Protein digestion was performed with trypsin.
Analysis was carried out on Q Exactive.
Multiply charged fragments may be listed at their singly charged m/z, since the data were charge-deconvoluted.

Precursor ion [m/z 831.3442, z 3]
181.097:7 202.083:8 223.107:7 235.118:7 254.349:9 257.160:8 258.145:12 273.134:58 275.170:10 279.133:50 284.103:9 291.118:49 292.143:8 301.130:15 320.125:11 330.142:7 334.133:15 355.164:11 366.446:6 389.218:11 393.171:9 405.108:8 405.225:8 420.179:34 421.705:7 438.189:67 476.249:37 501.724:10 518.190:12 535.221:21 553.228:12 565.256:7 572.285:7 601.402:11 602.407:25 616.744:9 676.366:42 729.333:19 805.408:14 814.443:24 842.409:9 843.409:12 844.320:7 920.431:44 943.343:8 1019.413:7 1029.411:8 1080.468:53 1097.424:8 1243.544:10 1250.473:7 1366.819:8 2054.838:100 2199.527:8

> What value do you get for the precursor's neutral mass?
2491.011 Da [(m/z − 1.00728) × 3].

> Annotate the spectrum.
275.170: y2
389.218: y3
476.249: y4
676.366: y6
805.408: y7
920.431: y8
1080.468: y9
1243.544: y10
2054.838: y17
301.130: b2
438.189: b3
729.333: b6
842.409: b7
421.705: b7++
501.724: b8++
844.320: b13++
257.160: y2-H2O
258.145: y2-NH3
1019.413: y17-NH3++
284.103: b2-NH3
420.179: b3-H2O
616.744: b10-NH3++
943.343: b15-H2O++
273.134: a2
202.083: internal SN
235.118: internal HP
292.143: internal HPG
330.142: internal SNQ
405.108: internal C[+57.0215]DE
405.225: internal PGHL
565.256: internal PGHLC[+57.0215]

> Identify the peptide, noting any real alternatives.
  NWHPGHLC[+57.0215]C[+57.0215]SYC[+57.0215]DESLSNQK: 99%

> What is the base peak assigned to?
The annotation at m/z 2054.838 is y17, which stands for the last 17 residues (PGHLCCSYCDESLSNQK), charge 1+.

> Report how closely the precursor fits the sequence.
Theoretical m/z = 831.3441, thus error = +0.2 ppm.

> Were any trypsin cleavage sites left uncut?
None.